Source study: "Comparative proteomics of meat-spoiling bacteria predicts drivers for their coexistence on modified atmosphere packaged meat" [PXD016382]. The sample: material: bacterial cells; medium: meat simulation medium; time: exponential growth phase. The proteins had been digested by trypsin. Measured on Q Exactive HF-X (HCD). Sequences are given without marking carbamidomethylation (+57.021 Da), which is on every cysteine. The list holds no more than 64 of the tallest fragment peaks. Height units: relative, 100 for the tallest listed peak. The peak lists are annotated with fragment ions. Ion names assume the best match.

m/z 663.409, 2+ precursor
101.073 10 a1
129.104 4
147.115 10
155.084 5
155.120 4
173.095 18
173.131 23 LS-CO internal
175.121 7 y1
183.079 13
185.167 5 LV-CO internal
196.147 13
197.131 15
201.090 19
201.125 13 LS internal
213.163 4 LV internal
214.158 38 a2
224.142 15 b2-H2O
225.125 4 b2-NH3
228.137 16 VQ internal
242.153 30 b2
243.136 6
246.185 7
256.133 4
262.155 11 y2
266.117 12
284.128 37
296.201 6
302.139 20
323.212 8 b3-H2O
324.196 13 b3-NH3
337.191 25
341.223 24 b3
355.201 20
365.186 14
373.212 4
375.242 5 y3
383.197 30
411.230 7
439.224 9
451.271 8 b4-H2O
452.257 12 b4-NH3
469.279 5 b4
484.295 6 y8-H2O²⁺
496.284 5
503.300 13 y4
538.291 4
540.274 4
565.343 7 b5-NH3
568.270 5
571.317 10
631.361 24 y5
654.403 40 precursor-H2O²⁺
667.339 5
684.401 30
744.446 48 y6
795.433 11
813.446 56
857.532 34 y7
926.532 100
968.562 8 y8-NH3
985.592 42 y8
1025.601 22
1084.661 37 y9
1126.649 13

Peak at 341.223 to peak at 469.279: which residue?
The spacing of 128.056 matches glutamine (Q), whose residue mass is 128.059.

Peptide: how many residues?
Number of residues: 11.

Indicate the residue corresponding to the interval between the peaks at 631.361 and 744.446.
The gap comes to 113.085. The residue that fits is leucine or isoleucine (L/I), residue mass 113.084.

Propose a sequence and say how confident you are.
QLVQILQQLSR
Estimated probability: 0.99

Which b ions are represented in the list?
b2, b3 and b4.

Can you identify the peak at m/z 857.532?
The peak at m/z 857.532 comes from y7, that is, the last 7 residues (ILQQLSR), charge 1+.

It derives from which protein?
Deoxyguanosinetriphosphate triphosphohydrolase (MX635_02410, A0AAW8R726, Carnobacterium divergens), residues 351 to 361 (not unique: other genes encoding it, 1).

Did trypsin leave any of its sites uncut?
Missed cleavages: none.